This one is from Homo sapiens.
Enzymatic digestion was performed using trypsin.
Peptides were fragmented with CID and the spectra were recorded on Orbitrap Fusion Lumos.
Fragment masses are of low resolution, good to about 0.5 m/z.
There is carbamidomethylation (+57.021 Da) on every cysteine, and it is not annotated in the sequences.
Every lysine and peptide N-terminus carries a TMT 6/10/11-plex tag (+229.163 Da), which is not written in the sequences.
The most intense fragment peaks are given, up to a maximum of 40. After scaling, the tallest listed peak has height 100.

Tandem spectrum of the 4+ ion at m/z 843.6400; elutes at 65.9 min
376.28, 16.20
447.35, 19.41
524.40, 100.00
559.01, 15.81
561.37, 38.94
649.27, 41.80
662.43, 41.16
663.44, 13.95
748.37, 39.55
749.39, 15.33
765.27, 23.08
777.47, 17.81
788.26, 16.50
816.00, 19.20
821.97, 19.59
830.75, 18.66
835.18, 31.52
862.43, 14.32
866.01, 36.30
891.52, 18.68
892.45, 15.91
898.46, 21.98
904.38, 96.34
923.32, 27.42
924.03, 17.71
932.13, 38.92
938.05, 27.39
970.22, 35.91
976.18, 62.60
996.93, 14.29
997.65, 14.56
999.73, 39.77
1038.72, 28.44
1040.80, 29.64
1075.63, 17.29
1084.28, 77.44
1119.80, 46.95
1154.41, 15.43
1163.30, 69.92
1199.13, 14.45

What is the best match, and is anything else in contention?
1. CMQVGGNASASSFFHQHGCSTNDTNAK | 99%

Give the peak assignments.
[(376.28, "y1"), (447.35, "y2"), (524.40, "b8++"), (561.37, "y3"), (649.27, "b3"), (662.43, "y4"), (663.44, "y4 isotope"), (748.37, "b4"), (749.39, "b4 isotope"), (765.27, "b19+++"), (777.47, "y5"), (862.43, "b6"), (866.01, "b22+++"), (891.52, "y6"), (904.38, "b23+++"), (923.32, "y14++"), (938.05, "b24+++"), (970.22, "b16++"), (996.93, "y15++"), (999.73, "b26+++"), (1038.72, "b17++"), (1040.80, "y16++"), (1084.28, "y17++"), (1119.80, "y18++"), (1163.30, "y19++")]

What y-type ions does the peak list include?
y1, y2, y3, y4, y5, y6, y14, y15, y16, y17, y18 and y19.

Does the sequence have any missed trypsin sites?
Zero.

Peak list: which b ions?
b3, b4, b6, b8, b16, b17, b19, b22, b23, b24 and b26.